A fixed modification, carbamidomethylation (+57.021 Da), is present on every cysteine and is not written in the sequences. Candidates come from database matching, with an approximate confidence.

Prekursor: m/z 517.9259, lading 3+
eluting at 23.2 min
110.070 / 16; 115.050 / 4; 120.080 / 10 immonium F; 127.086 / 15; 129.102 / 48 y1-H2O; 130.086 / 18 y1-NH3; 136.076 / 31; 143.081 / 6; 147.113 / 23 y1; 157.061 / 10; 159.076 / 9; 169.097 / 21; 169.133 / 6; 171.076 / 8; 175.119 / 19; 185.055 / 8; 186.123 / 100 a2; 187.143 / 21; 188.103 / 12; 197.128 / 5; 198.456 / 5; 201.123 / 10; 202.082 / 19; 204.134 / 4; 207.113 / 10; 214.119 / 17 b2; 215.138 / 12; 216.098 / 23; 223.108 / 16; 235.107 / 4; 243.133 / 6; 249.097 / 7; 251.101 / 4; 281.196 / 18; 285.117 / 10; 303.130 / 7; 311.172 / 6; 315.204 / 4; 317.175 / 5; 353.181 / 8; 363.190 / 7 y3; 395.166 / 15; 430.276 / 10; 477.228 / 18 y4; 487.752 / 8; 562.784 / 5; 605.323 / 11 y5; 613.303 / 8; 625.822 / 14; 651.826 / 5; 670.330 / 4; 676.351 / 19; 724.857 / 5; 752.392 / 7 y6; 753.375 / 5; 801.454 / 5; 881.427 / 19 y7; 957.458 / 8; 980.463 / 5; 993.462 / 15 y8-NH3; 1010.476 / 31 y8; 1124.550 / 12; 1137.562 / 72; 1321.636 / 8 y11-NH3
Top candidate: NVNTIEEFKNTDK
P(correct): 99%
Mods: none; Formula: C66H106N18O25; Error: -1.1 ppm; Matched intensity: 37%; Backbone bonds with an ion: 8 of 12

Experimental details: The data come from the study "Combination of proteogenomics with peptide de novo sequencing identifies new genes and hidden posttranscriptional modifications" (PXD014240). Derived from Sordaria macrospora. Conditions of this sample: strain: R19027 (wild type); genotype: wild type; genome: PRJNA391581; material: mycelium; time: 7 days; medium: BMM liquid medium; method: trypsin digestion, pH 8. The sample was digested using trypsin.